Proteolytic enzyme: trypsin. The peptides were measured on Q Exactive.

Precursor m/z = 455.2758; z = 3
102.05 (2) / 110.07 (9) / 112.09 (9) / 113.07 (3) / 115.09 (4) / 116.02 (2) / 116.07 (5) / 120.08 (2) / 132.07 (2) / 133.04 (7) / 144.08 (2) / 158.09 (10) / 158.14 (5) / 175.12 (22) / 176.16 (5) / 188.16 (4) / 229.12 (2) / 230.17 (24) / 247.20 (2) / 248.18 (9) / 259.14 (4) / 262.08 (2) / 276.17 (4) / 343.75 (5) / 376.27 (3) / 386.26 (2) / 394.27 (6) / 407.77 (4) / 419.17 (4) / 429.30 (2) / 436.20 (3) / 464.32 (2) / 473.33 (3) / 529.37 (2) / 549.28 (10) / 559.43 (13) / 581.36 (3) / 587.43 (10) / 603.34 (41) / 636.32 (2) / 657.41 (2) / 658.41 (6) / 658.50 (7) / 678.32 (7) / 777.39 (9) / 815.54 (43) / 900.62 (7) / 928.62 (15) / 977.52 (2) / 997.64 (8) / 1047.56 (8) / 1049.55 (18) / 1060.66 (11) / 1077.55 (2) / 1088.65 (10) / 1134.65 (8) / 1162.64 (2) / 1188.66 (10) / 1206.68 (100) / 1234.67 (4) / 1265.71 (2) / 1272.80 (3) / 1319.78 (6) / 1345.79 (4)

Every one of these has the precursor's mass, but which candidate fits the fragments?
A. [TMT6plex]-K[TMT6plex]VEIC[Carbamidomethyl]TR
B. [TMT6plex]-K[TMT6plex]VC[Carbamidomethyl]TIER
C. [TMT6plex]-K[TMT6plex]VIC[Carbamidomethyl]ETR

Pick A, [TMT6plex]-K[TMT6plex]VEIC[Carbamidomethyl]TR. The matched b and y ions number 11 for A, 6 for B and 7 for C.

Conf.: almost certain
Peak labels:
815.54,b3
230.17,whole tag
175.12,y1
928.62,b4
559.43,a1
1060.66,a5
587.43,b1
1088.65,b5
549.28,y4
158.09,y1-NH3
112.09,imm R-NH3
777.39,y6
900.62,a4
133.04,imm C(cam)
678.32,y5
658.50,a2
343.75,b2++
419.17,y3-NH3
276.17,y2
259.14,y2-NH3
436.20,y3
102.05,imm E